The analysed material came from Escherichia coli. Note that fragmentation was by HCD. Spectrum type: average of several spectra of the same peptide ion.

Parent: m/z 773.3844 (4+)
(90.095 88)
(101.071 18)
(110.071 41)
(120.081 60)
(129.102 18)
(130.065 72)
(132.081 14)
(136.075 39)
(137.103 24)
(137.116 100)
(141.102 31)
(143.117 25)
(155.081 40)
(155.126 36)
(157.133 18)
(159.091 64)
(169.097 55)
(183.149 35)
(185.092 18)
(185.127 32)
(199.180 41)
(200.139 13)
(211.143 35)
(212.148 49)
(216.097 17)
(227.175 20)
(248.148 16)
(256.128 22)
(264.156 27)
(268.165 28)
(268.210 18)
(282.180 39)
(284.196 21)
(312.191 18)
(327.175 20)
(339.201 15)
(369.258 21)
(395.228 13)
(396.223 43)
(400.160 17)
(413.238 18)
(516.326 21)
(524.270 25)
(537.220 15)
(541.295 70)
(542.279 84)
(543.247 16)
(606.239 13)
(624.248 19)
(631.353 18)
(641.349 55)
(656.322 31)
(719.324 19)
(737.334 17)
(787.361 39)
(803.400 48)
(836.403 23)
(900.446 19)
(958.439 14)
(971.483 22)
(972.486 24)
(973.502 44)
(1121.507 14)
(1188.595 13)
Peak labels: 155.126 is y1; 268.210 is y2; 369.258 is y3; 516.326 is y4; 631.353 is y5; 803.400 is y7; 973.502 is y9; 1188.595 is y11; 400.160 is b3; 537.220 is b4; 624.248 is b5; 737.334 is b6; 836.403 is b7; 1121.507 is b10; 137.116 is y1-H2O; 542.279 is y10-H2O²⁺; 606.239 is b5-H2O; 719.324 is b6-H2O; 256.128 is int(SPA); 282.180 is int(PAL); 396.223 is int(PALN); 101.071 is Q immonium; 110.071 is H immonium; 120.081 is F immonium; 159.091 is W immonium
Assignment: FDHHSIVGNNWSPALNISQGLGDDFTLK[Label:13C(6)15N(2)]
Probability: 99%
Theoretical neutral mass: 3089.5086 Da | Cleavages seen: 14 of 27 | From protein: Ferrienterobactin receptor (fepA, P05825) | Residues: 454-481 | Order not shown by the fragments: F1-H3, G8-N10, W11-I17, S18-Q19, G20-L21, G22-D23